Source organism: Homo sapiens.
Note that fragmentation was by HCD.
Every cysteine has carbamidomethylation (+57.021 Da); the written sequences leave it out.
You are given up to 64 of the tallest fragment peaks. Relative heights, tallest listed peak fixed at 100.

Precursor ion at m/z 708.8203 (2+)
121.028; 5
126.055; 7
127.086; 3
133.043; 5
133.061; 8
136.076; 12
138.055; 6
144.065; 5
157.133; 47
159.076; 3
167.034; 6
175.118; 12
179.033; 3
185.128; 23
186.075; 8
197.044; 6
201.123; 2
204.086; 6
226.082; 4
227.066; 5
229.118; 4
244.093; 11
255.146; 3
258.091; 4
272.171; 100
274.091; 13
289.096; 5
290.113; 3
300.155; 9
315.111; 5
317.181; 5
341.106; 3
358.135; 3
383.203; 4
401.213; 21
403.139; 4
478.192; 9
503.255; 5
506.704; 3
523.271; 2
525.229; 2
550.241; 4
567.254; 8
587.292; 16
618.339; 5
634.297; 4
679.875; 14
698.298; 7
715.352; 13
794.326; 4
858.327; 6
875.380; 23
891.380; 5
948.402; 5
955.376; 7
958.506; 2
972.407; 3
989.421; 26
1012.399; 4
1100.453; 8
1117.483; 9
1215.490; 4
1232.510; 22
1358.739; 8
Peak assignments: 133.043 -> immonium C(cam) | 157.133 -> a2 | 175.118 -> y1 | 185.128 -> b2 | 201.123 -> internal LD-CO | 229.118 -> internal LD | 244.093 -> internal DQ | 255.146 -> y2-NH3 | 272.171 -> y2 | 289.096 -> internal CQ | 300.155 -> b3 | 358.135 -> internal DQN | 383.203 -> y3-H2O | 401.213 -> y3 | 403.139 -> internal QNC | 525.229 -> b5-NH3 | 550.241 -> y8-H2O 2+ | 587.292 -> y4 | 715.352 -> y5 | 875.380 -> y6 | 989.421 -> y7 | 1100.453 -> y8-NH3 | 1117.483 -> y8 | 1215.490 -> y9-NH3 | 1232.510 -> y9
Match: ALDQNCQWEPR
P(correct): 0.99
Not ruled out: none
Modified residues: only the fixed ones; Calculated monoisotopic mass: 1415.6252 Da; Mass error: +0.6 ppm; Backbone bonds with an ion: 9 of 10; Organism: Homo sapiens; Neutral mass: 1415.626 Da